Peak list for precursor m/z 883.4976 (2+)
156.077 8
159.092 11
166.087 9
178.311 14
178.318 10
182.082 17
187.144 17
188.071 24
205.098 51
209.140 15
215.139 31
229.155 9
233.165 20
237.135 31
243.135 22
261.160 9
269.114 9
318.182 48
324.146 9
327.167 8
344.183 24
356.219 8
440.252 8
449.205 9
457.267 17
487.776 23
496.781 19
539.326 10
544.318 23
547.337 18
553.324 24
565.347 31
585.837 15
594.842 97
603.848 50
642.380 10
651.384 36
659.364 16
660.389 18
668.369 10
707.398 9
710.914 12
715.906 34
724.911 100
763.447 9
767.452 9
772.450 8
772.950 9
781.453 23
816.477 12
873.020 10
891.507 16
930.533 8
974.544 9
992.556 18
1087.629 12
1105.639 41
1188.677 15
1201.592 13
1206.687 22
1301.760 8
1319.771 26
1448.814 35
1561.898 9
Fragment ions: 205.098 = y(1)+, 318.182 = y(2)+, 237.135 = b(2)+, 565.347 = b(5)+, 763.447 = b(7)+, 891.507 = b(8)+, 992.556 = b(9)+, 496.781 = b(9)++, 1105.639 = b(10)+, 553.324 = b(10)++, 1206.687 = b(11)+, 603.848 = b(11)++, 1319.771 = b(12)+, 660.389 = b(12)++, 1448.814 = b(13)+, 724.911 = b(13)++, 1561.898 = b(14)+, 781.453 = b(14)++, 547.337 = b(5)-H2O+, 974.544 = b(9)-H2O+, 487.776 = b(9)-H2O++, 1087.629 = b(10)-H2O+, 544.318 = b(10)-H2O++, 1188.677 = b(11)-H2O+, 594.842 = b(11)-H2O++, 1301.760 = b(12)-H2O+, 651.384 = b(12)-H2O++, 715.906 = b(13)-H2O++, 772.450 = b(14)-H2O++, 209.140 = a(2)+, 187.144 = int TI-CO, 215.139 = int TI, 243.135 = int IE, 327.167 = int PTQ, 344.183 = int TIE, 356.219 = int IEL, 440.252 = int LPTQ, 457.267 = int ITIE, 159.092 = imm. W, 772.950 = b(14)-H2O++ iso1
Rank 1: HVKSLPTQTITIELW, probability 99%
Molecular formula: C82H132N20O23
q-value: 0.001
Source protein: Sushi domain-containing protein 2 (SUSD2, Q9UGT4)
Species: Homo sapiens
Measured neutral mass: 1764.981 Da
Order not shown by the fragments: H1-V2, K3-L5, P6-T7

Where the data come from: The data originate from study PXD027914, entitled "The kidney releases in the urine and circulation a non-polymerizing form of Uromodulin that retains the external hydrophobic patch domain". Origin (species): Homo sapiens. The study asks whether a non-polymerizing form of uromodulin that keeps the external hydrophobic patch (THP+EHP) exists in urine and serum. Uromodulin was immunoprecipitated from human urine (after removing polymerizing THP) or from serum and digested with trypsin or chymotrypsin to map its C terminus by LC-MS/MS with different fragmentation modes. Conditions of this sample: method: Orbitrap Fusion Lumos, chymotrypsin digest, EThcD. Proteolysis was carried out with chymotrypsin. The fragments were produced by HCD.